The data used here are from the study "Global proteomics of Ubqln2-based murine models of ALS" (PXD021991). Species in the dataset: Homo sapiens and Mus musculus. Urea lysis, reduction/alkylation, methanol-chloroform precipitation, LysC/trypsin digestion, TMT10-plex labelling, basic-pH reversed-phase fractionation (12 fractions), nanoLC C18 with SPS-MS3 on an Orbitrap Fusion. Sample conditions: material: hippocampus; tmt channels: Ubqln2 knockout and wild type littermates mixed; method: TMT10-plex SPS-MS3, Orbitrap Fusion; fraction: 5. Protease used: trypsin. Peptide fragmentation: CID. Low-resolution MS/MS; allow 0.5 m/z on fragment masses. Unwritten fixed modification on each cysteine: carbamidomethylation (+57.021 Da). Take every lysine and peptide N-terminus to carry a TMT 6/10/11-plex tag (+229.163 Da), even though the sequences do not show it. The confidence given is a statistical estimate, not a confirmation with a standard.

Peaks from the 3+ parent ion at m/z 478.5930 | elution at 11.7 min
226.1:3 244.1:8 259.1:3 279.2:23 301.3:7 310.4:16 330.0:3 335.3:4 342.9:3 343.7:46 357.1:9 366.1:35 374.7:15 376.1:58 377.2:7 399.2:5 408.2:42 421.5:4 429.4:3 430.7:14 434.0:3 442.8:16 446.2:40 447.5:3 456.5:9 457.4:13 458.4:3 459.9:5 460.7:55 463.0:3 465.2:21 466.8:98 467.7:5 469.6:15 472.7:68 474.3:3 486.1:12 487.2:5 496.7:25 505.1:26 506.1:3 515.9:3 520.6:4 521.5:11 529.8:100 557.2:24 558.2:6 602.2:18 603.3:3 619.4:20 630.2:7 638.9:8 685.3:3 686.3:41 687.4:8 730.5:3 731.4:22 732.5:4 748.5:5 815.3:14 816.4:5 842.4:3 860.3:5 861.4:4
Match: QQAEENEK, 99%
Modified residues: only the fixed ones
Molecular formula: C54[13C]8H102N14[15N]2O22
Calculated monoisotopic mass: 1432.7564 Da
Precursor error: +0.6 ppm
Matched intensity: 52%
Bonds covered: 6 of 7
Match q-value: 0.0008
Measured neutral mass: 1432.757 Da
Fragment assignments: 529.8 b7(2+) | 472.7 parent-H2O(3+) | 376.1 y1 | 343.7 b4(2+) | 408.2 b5(2+) | 686.3 b4 | 505.1 y2 | 557.2 b3 | 279.2 b3(2+) | 465.2 b6(2+) | 602.2 y3-NH3 | 374.7 y4(2+) | 815.3 b5 | 486.1 b2 | 687.4 b4 isotope | 377.2 y1 isotope | 558.2 b3 isotope | 860.3 y5-NH3 | 816.4 b5 isotope | 861.4 y5-NH3 isotope | 506.1 y2 isotope | 603.3 y3-NH3 isotope | 330.0 a1